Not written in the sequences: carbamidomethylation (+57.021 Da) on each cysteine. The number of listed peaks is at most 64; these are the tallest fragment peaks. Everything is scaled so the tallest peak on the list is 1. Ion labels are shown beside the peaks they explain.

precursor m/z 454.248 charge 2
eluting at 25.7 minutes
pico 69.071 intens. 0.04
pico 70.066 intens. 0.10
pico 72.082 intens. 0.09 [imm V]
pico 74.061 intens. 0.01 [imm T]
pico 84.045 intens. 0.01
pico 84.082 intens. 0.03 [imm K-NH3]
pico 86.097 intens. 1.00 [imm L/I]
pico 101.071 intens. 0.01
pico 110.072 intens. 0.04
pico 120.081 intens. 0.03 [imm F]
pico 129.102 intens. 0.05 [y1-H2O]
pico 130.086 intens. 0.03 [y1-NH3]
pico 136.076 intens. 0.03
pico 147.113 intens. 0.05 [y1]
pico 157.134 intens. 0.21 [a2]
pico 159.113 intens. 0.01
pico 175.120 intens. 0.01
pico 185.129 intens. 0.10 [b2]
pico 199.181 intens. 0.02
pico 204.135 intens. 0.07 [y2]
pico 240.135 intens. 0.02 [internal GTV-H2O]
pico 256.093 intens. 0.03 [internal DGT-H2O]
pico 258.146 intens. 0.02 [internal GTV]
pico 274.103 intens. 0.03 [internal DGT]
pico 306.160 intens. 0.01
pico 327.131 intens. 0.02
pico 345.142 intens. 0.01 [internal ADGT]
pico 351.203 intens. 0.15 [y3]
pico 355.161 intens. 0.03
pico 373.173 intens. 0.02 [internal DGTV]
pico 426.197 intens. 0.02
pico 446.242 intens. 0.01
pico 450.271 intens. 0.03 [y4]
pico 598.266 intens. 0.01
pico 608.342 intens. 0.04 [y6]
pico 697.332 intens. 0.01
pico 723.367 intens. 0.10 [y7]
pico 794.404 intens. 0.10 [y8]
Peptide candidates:
1) IADGTVFGK	0.99
Formula: C41H66N10O13
Monoisotopic mass: 906.4811 Da
Backbone bonds with an ion: 7 of 8
Order not shown by the fragments: G4-T5

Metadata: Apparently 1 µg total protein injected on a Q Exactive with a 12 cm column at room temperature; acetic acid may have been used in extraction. The peptides result from digestion with trypsin. These are HCD spectra.